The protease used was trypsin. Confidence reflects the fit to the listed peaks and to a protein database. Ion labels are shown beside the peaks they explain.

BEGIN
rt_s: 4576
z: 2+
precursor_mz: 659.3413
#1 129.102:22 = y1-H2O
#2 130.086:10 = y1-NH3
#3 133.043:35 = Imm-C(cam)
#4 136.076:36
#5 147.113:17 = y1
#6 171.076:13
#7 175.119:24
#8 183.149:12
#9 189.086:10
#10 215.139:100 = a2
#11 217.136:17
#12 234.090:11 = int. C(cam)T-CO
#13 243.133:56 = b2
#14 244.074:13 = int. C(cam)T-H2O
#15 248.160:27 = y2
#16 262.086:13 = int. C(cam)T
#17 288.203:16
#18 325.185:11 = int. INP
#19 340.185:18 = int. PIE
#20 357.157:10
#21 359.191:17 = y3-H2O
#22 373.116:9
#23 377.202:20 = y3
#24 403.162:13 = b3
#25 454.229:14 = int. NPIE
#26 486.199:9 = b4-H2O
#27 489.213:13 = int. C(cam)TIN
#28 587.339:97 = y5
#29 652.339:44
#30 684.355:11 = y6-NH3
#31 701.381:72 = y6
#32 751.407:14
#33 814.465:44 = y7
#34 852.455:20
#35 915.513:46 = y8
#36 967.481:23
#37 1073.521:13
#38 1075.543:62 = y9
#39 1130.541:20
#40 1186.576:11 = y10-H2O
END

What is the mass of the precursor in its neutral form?
1316.668 Da, from (m/z − 1.00728) × 2.

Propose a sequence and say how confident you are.
#1 IEC(cam)TINPIETK	99%